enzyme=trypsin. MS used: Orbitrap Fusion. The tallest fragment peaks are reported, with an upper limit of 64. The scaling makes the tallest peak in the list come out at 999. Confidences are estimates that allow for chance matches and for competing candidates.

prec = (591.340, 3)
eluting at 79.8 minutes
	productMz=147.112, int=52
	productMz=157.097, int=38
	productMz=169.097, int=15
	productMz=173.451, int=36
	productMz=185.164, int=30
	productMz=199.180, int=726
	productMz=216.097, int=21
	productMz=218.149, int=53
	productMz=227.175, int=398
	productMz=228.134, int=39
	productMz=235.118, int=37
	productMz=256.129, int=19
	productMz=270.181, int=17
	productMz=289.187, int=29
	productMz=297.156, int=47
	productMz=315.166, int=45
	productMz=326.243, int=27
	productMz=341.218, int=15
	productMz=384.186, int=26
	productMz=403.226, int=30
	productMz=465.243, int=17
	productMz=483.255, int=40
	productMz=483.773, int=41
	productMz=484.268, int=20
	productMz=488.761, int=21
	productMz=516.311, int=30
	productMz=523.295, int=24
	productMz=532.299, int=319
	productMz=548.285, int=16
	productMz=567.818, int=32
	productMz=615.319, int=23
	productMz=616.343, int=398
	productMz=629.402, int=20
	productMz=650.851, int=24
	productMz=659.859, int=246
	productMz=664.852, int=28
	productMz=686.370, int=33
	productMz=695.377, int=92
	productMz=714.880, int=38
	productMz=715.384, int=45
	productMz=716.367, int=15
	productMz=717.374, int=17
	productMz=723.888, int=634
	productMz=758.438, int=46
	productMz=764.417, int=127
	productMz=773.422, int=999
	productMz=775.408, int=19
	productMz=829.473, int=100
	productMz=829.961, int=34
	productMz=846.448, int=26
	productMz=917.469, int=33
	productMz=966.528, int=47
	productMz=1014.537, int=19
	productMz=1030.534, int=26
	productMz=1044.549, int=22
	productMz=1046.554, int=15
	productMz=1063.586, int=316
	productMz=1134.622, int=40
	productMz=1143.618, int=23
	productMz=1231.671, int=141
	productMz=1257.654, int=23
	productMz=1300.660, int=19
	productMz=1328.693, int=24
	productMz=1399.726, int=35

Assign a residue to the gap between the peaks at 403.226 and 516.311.
The observed gap, 113.085, agrees with the residue mass of leucine or isoleucine (L/I), 113.084.

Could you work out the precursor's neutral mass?
Neutral mass: 1770.998 Da; formula: (m/z − 1.00728) × 3.

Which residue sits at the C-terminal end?
Lysine, i.e. K.

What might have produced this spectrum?
IIVGASPAPHAEILNAAK - 99%

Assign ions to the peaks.
* 147.112 = y1
* 157.097 = VG internal
* 169.097 = PA internal
* 199.180 = a2
* 216.097 = GAS internal
* 218.149 = y2
* 227.175 = b2
* 228.134 = LN internal
* 235.118 = PH internal
* 256.129 = ASP internal
* 270.181 = IVG internal
* 289.187 = y3
* 315.166 = VGAS internal
* 326.243 = b3
* 341.218 = ILN internal
* 403.226 = y4
* 483.773 = y9 2+
* 516.311 = y5
* 523.295 = y10-H2O 2+
* 532.299 = y10 2+
* 548.285 = PHAEI internal
* 567.818 = y11 2+
* 616.343 = y12 2+
* 629.402 = y6
* 650.851 = y13-H2O 2+
* 659.859 = y13 2+
* 686.370 = y14-H2O 2+
* 695.377 = y14 2+
* 714.880 = y15-H2O 2+
* 715.384 = y15-NH3 2+
* 723.888 = y15 2+
* 758.438 = y7
* 764.417 = y16-H2O 2+
* 773.422 = y16 2+
* 829.473 = y8
* 829.961 = y17 2+
* 966.528 = y9
* 1046.554 = y10-NH3
* 1063.586 = y10
* 1134.622 = y11
* 1143.618 = b12
* 1231.671 = y12

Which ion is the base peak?
Ion: y16 2+. m/z: 773.422. Corresponds to the last 16 residues (VGASPAPHAEILNAAK), charge 2+.